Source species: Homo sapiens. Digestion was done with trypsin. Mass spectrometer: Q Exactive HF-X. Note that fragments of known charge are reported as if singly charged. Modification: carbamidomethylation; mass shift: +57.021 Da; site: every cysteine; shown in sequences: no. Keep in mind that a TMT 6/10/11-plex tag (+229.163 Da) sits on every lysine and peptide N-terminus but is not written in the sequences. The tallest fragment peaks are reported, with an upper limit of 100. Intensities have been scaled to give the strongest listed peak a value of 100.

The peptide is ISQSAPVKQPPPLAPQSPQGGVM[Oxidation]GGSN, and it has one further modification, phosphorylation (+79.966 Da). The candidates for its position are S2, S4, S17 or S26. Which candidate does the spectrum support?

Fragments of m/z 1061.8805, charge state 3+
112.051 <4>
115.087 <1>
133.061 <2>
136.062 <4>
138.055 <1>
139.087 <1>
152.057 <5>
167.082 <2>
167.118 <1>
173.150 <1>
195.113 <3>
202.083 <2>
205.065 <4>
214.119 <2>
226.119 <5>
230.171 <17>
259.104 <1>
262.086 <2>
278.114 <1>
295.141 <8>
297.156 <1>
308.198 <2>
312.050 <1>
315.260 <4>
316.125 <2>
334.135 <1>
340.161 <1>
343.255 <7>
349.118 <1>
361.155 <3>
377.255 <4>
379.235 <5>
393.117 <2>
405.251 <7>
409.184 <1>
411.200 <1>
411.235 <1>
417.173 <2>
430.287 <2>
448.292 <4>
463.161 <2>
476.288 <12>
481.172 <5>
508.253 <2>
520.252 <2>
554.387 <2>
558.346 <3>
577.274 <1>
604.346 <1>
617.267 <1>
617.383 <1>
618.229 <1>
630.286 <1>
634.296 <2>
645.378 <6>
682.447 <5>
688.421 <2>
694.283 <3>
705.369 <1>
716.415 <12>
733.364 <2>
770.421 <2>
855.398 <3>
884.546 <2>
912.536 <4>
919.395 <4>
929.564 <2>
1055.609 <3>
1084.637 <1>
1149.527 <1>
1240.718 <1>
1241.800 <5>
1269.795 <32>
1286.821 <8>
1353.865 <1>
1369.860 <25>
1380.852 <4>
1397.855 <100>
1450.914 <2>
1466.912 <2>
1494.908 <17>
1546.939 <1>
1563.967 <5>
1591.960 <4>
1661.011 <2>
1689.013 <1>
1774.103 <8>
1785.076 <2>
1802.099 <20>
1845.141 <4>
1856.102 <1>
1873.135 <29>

Modification site S17, peptide ISQSAPVKQPPPLAPQS[Phospho]PQGGVM[Oxidation]GGSN. When tested against y5+ at 481.172, y8+ at 694.283 and y10+ at 919.395, the placement at S17 holds and the placement at S26 does not. Supporting ion data: b8+ at 1269.795, b9+ at 1397.855 and b14+ at 1873.135. Fit: S17, not S4. The evidence from b8+ at 1269.795, b9+ at 1397.855 and b14+ at 1873.135 fits S17 and not S2.

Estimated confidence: secure
Marked peaks: 1397.86 b9+, 1269.80 b8+, 1873.14 b14+, 1369.86 a9+, 1802.10 b13+, 1494.91 b10+, 230.17 whole tag, 476.29 int. PPPLA, 716.42 b5+, 1774.10 a13+, 343.26 b1+, 405.25 int. PPPL, 645.38 b4+, 226.12 int. QP, 1563.97 a11+, 682.45 int. PVKQ, 1241.80 a8+, 481.17 y5+, 379.24 int. PPLA, 1845.14 a14+, 1591.96 b11+, 205.07 int. M[Oxidation]G, 912.54 b7+, 315.26 a1+, 919.40 y10+, 558.35 b3+, 195.11 int. PP, 855.40 y10-CH4SO+, 361.16 int. GGVM[Oxidation], 694.28 y8+, 430.29 b2+, 417.17 y5-CH4SO+, 1661.01 a12+, 393.12 int. PQS[Phospho], 202.08 y2-H2O+, 214.12 int. GGV, 262.09 int. M[Oxidation]GG, 133.06 y1+, 884.55 a7+, 1785.08 b13-NH3+, 463.16 y5-H2O+, 554.39 int. PVK, 308.20 int. PPL, 1466.91 a10+, 316.13 y4-H2O+, 688.42 a5+, 618.23 int. PQS[Phospho]PQ, 349.12 int. M[Oxidation]GGS, 1856.10 b14-NH3+, 1689.01 b12+, 259.10 y3-H2O+, 334.14 y4+, 630.29 y8-CH4SO+, 604.35 int. PPLAPQ, 340.16 int. PQGG, 297.16 int. APQ, 167.12 int. PP-CO, 617.38 a4+